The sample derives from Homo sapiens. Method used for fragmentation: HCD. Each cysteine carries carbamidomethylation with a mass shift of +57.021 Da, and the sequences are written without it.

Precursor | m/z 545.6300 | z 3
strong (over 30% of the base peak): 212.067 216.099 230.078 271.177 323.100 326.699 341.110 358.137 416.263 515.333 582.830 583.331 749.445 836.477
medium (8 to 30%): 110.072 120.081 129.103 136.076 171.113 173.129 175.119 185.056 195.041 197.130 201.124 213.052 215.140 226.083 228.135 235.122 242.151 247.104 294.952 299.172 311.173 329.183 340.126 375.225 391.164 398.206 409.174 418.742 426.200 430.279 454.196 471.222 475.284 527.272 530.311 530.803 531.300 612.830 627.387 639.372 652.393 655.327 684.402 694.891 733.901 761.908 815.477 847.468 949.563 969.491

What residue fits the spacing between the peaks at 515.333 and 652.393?
gap=137.060; residue=histidine (H); residue mass=137.059

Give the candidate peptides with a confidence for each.
DNQLSQLSPHVGALR (good)

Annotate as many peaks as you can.
749.45 -> y7, 836.48 -> y8, 358.14 -> b3, 416.26 -> y4, 216.10 -> internal-SQ, 583.33 -> y11 2+ M+1, 230.08 -> b2, 582.83 -> y11 2+, 515.33 -> y5, 341.11 -> b3-NH3, 212.07 -> b2-H2O, 326.70 -> y6 2+, 271.18 -> y2-NH3, 949.56 -> y9, 175.12 -> y1, 329.18 -> internal-QLS, 639.37 -> y12 2+, 375.23 -> y7 2+, 652.39 -> y6, 418.74 -> y8 2+, 228.14 -> internal-VGA, 471.22 -> b4, 201.12 -> internal-LS, 454.20 -> b4-NH3, 213.05 -> b2-NH3, 531.30 -> y10-NH3 2+ M+1, 530.80 -> y10-NH3 2+, 694.89 -> y13-NH3 2+, 475.28 -> y9 2+, 242.15 -> internal-QL, 311.17 -> internal-QLS-H2O, 340.13 -> b3-H2O, 110.07 -> immonium H, 235.12 -> internal-PH, 173.13 -> internal-LS-CO, 530.31 -> y10-H2O 2+